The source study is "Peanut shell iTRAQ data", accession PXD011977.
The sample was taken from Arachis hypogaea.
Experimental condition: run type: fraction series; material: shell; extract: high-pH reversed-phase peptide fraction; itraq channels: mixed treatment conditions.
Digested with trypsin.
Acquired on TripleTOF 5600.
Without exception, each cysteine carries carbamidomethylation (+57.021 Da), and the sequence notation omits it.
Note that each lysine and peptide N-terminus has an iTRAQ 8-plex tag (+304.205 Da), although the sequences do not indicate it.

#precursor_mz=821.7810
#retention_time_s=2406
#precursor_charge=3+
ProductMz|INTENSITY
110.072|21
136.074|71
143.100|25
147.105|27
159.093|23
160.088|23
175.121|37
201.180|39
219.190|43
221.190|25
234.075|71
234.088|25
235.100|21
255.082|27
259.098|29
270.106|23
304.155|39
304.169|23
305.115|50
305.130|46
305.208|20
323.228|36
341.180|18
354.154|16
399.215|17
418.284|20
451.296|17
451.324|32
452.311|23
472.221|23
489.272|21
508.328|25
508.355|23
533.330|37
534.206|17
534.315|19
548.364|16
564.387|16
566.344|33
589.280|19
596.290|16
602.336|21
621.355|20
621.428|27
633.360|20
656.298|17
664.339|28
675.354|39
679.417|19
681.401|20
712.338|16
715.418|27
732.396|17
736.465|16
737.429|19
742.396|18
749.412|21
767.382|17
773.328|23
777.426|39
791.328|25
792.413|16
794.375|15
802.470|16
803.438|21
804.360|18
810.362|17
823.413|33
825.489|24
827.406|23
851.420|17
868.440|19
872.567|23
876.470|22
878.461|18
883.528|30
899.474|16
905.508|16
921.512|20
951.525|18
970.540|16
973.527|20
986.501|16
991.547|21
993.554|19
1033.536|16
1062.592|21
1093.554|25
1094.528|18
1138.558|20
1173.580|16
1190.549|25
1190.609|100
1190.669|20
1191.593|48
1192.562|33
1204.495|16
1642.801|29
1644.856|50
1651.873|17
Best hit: TEEITLAGNM[Oxidation]LSFDIGK
Probability: 0.90
Theoretical neutral mass: 2462.3188 Da
Share of listed intensity explained: 12%
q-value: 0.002
Neutral mass: 2462.321 Da
Order not shown by the fragments: T1-E3, G8-L11
Annotated peaks:
451.324 → y1
508.328 → y2
621.428 → y3
736.465 → y4
883.528 → y5
970.540 → y6
664.339 → b3
777.426 → b4
878.461 → b5
991.547 → b6
1062.592 → b7
973.527 → b6-H2O
305.208 → intact tag